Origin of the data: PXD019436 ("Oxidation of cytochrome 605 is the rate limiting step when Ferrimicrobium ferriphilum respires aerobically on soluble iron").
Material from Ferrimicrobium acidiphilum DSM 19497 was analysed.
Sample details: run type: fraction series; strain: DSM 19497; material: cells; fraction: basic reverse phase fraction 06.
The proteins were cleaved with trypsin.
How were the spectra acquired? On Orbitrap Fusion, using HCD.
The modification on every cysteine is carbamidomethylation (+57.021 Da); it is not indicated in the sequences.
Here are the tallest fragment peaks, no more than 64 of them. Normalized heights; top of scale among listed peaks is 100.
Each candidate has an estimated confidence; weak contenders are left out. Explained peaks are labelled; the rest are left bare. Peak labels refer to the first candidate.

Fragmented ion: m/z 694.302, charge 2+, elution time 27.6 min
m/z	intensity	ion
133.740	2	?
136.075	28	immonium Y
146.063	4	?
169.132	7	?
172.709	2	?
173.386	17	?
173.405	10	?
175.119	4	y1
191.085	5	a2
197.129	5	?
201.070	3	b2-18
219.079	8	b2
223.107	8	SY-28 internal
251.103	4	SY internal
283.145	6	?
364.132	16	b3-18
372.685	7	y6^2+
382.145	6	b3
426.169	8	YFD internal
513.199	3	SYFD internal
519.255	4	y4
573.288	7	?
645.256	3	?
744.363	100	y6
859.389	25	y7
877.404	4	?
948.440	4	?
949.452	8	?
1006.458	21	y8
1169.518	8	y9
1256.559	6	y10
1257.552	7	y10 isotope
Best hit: MSYFDPQTNER
Probability: 99%
Not ruled out: n/a
Molecular formula: C59H86N16O21S
Theoretical neutral mass: 1386.5874 Da
Explained intensity: 77%
Cleavages seen: 7 of 10
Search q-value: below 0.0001
Species: Ferrimicrobium acidiphilum
Termini: one end was not made by the enzyme
Order not shown by the fragments: P6-Q7, T8-E10